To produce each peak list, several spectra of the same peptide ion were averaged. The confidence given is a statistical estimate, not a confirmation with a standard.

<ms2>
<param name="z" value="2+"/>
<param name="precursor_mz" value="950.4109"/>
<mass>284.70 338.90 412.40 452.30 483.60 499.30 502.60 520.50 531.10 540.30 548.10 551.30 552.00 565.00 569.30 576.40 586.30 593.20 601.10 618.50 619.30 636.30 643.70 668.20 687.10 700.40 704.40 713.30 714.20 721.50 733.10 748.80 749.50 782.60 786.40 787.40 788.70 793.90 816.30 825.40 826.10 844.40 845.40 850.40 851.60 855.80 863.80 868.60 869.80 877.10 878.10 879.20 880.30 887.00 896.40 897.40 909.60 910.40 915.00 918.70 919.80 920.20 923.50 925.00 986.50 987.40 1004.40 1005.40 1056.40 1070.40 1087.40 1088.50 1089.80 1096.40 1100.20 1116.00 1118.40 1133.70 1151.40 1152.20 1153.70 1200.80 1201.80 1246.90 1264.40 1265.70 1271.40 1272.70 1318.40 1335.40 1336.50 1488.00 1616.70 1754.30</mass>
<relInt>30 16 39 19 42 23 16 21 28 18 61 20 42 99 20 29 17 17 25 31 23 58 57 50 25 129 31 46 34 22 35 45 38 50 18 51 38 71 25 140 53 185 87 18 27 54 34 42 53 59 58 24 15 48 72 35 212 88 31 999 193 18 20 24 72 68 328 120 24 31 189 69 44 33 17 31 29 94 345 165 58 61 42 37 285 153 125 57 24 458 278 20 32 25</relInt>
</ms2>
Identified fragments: 412.40: y4, 700.40: y7 +GC[+57.0215]A, 787.40: y8 +S, 844.40: y9 +G, 1004.40: y10 +C[+57.0215], 1151.40: y11 +M[+15.9949], 576.40: y11²⁺, 1264.40: y12 +L, 1335.40: y13 +A, 825.40: y16²⁺ +SNI, 565.00: b5, 636.30: b6 +A, 749.50: b7 +L, 896.40: b8 +M[+15.9949], 1056.40: b9 +C[+57.0215], 1616.70: b16, 986.50: y10-H2O, 548.10: b5-NH3, 1096.40: b10-NH3, 721.50: a7, 845.40: y9 isotope, 897.40: b8 isotope, 1005.40: y10 isotope, 1336.50: y13 isotope
Potential peptides: {"YSSNIALM[+15.9949]C[+57.0215]GSGC[+57.0215]AGAHK": "secure, 99%"}
Calculated mass: 1898.8073 Da | Explained intensity: 41% | Bonds covered: 10 of 17 | Source protein: Pyruvate dehydrogenase [ubiquinone] (poxB, P07003) | Protein's organism: Escherichia coli

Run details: The specimen is from Escherichia coli. Peptides were fragmented with CID. Fragment tolerance: 0.5 m/z.